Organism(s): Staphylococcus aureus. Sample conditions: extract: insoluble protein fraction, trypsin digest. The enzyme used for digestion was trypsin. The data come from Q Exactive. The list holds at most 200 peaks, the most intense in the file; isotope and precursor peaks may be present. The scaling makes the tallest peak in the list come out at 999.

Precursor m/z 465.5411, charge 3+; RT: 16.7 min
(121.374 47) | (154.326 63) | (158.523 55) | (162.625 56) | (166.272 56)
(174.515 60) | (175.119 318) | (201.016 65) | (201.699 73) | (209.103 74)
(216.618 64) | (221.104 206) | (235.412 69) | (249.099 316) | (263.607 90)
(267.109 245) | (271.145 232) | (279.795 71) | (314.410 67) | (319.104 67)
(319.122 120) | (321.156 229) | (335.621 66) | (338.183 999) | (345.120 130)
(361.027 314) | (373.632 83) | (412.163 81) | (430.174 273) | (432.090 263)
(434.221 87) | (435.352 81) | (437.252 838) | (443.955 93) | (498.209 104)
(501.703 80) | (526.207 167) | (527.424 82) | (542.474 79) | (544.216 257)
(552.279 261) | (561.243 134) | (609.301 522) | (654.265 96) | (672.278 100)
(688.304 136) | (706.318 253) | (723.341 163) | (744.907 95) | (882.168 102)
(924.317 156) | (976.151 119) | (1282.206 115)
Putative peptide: EHYNQNGDVYR, high
Modified residues: none | Formula: C59H83N19O21 | Share of listed intensity explained: 58% | Backbone bonds with an ion: 9 of 10 | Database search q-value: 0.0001 | Protein: HTH-type transcriptional regulator ArcR (arcR, Q99R06) | Location: 70-80 | Taxon: Staphylococcus aureus | Neutral mass: 1393.601 Da
Assignments:
y1: 175.119
b2-H2O: 249.099
b4-H2O^2: 263.607
b2: 267.109
y2-NH3: 321.156
y2: 338.183
b3-H2O: 412.163
b3: 430.174
y3: 437.252
b4-H2O: 526.207
b4: 544.216
y4: 552.279
y5: 609.301
b5-H2O: 654.265
b5: 672.278
y6-NH3: 706.318
y6: 723.341